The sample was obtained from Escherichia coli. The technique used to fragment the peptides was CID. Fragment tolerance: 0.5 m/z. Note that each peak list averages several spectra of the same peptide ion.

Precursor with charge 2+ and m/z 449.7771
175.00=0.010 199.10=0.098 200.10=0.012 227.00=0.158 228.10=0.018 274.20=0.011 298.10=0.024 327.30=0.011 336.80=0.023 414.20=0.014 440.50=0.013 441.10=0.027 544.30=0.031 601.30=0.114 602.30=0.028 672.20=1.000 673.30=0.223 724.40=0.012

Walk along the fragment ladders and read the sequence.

Precursor m/z 449.7771 at 2+ works out to 897.540 Da neutral mass.

The y series is read from the C-terminus and starts from water plus a proton (19.018):
y2 274.20: +255.18 = a gap (could be R + V, in either order)
y 544.30: +270.10 = a gap (could be N + R, in either order)
y 601.30: +57.00 = G
y 672.20: +70.90 = A
Last y ion to MH+: 226.35 = a gap (could be E + P, or L/I + L/I, in either order)

b fragments, read from the N-terminus, starting with one proton (1.007):
b2 227.00: +225.99 = a gap (could be E + P, or L/I + L/I, in either order)
b3 298.10: +71.10 = A
b 724.40: +426.30 = residues not identified by this step
How far from the last b ion to MH+ minus water? 156.14 = R

b 724.40 plus y 274.20 differs from the neutral mass plus two protons by 99.05 = V

These steps get as far as (225.99 Da)AG(270.10 Da)VR, leaving the gaps open.

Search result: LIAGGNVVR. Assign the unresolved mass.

LI accounts for the 225.99 gap (calc. 226.168).
GNV accounts for the 270.10 gap (calc. 270.133).
Its calculated mass is 897.540 Da, and the precursor gives 897.540.

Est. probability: 0.99
Ions assigned:
m/z 672.20: y7+
m/z 673.30: y7+ 13C
m/z 227.00: b2+
m/z 601.30: y6+
m/z 199.10: a2+
m/z 544.30: y5+
m/z 602.30: y6+ 13C
m/z 298.10: b3+
m/z 336.80: y7++
m/z 724.40: b8+
m/z 274.20: y2+